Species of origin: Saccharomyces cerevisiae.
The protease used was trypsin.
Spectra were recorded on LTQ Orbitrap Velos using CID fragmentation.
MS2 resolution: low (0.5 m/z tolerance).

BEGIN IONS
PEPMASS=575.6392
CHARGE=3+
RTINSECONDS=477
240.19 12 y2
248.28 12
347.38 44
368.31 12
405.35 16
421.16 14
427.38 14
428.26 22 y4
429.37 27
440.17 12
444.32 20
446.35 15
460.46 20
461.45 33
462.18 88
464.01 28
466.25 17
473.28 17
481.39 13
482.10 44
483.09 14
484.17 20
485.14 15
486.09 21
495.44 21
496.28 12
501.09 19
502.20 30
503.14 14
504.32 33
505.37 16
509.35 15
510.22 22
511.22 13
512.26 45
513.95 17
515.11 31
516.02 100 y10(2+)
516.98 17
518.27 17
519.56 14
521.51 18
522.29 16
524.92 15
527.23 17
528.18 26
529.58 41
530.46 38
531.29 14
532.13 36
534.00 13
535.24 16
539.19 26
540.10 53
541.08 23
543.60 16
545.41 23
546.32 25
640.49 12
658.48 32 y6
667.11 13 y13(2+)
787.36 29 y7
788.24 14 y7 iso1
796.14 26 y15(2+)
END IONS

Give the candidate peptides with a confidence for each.
#1 K(+6)EEAK(+6)PAATETETSSK(+6) (prob. 0.98)

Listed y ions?
y2, y4, y6, y7, y10, y13 and y15.